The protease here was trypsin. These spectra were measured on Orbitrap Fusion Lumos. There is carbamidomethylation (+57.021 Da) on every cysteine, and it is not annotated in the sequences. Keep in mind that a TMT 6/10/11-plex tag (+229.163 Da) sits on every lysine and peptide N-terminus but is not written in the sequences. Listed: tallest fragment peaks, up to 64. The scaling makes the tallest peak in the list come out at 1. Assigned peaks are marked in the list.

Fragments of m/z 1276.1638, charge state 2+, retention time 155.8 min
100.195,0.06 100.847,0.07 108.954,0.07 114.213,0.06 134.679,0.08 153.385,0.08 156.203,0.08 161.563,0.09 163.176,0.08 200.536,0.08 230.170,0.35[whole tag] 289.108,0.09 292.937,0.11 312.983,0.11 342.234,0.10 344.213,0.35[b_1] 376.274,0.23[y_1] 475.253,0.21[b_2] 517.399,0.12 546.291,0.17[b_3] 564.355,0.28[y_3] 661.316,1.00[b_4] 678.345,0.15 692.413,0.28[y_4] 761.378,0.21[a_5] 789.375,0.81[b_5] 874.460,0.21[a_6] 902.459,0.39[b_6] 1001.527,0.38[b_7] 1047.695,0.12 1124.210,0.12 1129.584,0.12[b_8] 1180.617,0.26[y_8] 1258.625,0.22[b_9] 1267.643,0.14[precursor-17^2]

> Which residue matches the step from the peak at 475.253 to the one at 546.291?
The distance between the peaks is 71.038, which fits the residue mass of alanine (A), 71.037.

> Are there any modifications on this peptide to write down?
No, none to report.

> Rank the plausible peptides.
NMADQIVQEICSQIQSTK
Certainty: near certain, 99%

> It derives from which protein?
Transketolase (TKT, A0ABI7YVR3), residues 328 to 345.

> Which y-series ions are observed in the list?
y1, y3, y4 and y8.